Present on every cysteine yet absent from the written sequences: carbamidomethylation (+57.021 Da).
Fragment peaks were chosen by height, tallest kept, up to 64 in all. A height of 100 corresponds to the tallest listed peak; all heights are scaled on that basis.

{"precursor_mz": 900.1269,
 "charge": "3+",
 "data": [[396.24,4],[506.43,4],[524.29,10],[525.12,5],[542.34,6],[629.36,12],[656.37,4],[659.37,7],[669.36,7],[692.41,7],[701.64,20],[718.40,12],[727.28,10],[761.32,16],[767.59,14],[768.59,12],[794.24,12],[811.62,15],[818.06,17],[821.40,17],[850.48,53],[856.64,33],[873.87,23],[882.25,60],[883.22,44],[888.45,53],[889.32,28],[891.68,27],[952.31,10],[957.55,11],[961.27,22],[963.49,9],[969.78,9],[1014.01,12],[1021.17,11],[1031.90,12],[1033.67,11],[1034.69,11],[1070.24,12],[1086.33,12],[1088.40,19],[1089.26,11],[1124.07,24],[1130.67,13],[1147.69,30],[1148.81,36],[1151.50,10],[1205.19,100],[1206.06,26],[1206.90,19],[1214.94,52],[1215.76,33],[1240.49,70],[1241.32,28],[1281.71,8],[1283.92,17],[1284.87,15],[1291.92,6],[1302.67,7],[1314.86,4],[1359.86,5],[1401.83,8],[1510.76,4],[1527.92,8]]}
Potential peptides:
#1 [Formyl]-NKPGVYTKVCNYVSWIKQTIASN (weak, 40%)
Marked peaks: {"761.32": "y(7)", "1147.69": "y(10)", "1088.40": "y(18)²⁺", "1214.94": "y(21)²⁺", "524.29": "b(5)", "727.28": "b(12)²⁺", "969.78": "b(16)²⁺", "1033.67": "b(17)²⁺", "1240.49": "b(21)²⁺", "1283.92": "b(22)²⁺", "1130.67": "y(10)-NH3", "506.43": "b(5)-H2O", "669.36": "b(6)-H2O", "767.59": "b(13)-H2O²⁺", "659.37": "a(6)", "888.45": "a(8)"}

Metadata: The sample under study is from Arabidopsis thaliana. For digestion, trypsin was used. The instrument in this experiment was LTQ Orbitrap Velos. MS2 resolution: low (0.5 m/z tolerance).